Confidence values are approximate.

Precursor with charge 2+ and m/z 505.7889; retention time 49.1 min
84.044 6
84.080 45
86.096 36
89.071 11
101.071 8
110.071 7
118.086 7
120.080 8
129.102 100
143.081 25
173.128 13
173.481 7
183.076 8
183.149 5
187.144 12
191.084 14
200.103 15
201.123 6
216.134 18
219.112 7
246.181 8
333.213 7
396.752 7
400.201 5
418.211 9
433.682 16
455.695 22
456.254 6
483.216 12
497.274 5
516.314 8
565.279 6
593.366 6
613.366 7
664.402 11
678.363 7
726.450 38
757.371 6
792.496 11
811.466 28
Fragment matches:
118.086 y1
246.181 y2
333.213 y3
593.366 y5
664.402 y6
792.496 y7
396.752 y7(2+)
418.211 b4
565.279 b5
678.363 b6
400.201 b4-18
191.084 a2
497.274 prec-17(2+)
84.080 imm. K-17
86.096 imm. L/I
120.080 imm. F
Best candidate: SMKAFISKV [99%]
Modifications: none
Molecular formula: C46H79N11O12S
Precursor mass error: +0.2 ppm
Explained intensity: 33%
Protein's organism: Homo sapiens
Measured neutral mass: 1009.563 Da

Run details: Sample from Homo sapiens. Experimental condition: run type: fraction series; strain: SK-N-MC expressing HLA-A*02:01; material: cells; health: Ewing sarcoma; treatment: interferon gamma; dose: 100 IU/mL; time: 24 h; extract: HLA class I peptides (bb7.2 immunoprecipitation); fraction: 1. The experiment did not involve protease digestion of the sample. Fragmentation was carried out by HCD, with Orbitrap Fusion as the instrument.